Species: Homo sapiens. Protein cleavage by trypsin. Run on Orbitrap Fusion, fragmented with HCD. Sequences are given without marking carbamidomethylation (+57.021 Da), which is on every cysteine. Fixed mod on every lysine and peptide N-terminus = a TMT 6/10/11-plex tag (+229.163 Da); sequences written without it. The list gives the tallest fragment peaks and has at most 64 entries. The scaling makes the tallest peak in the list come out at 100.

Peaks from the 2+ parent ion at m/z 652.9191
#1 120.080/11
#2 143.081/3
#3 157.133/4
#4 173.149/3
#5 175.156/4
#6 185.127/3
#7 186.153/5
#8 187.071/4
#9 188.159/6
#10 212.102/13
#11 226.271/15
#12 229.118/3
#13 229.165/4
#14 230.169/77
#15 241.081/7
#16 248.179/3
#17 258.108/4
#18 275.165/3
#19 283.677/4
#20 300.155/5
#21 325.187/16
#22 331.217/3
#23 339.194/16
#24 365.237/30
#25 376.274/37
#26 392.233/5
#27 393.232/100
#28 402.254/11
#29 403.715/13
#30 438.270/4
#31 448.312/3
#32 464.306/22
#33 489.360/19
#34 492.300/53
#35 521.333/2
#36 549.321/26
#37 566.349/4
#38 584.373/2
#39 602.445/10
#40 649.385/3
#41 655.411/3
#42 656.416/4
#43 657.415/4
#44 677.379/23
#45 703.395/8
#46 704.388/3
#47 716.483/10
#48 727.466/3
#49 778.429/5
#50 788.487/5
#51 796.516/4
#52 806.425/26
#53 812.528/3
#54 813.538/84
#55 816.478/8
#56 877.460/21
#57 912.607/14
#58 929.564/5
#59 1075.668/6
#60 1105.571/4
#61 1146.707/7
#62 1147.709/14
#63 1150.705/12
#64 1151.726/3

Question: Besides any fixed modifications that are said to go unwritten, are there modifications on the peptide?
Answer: No.

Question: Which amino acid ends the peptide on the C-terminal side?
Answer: Residue: lysine (K).

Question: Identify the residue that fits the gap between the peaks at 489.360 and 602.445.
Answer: gap=113.085; residue=leucine or isoleucine (L/I); residue mass=113.084

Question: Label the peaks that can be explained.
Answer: y1 +K = 376.274 | y2 +L = 489.360 | y3 +L = 602.445 | y4 +N = 716.483 | y5 +P = 813.538 | y6 +V = 912.607 | b1 +Y = 393.232 | b2 +V = 492.300 | b4 +PN = 703.395 | b5 +L = 816.478 | b6 +L = 929.564 | y5-NH3 = 796.516 | a1 = 365.237 | a2 = 464.306 | a5 = 788.487 | PN internal = 212.102 | PNL internal = 325.187 | PNLL internal = 438.270 | intact tag = 230.169

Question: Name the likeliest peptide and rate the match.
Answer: YVPNLLK
Confidence: 99%
Next best: none in contention

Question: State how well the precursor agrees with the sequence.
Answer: Against the calculated m/z of 652.9208, the error is -2.5 ppm.

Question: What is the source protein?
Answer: Probable E3 ubiquitin-protein ligase HERC4 (HERC4, Q5GLZ8), residues 231 to 237.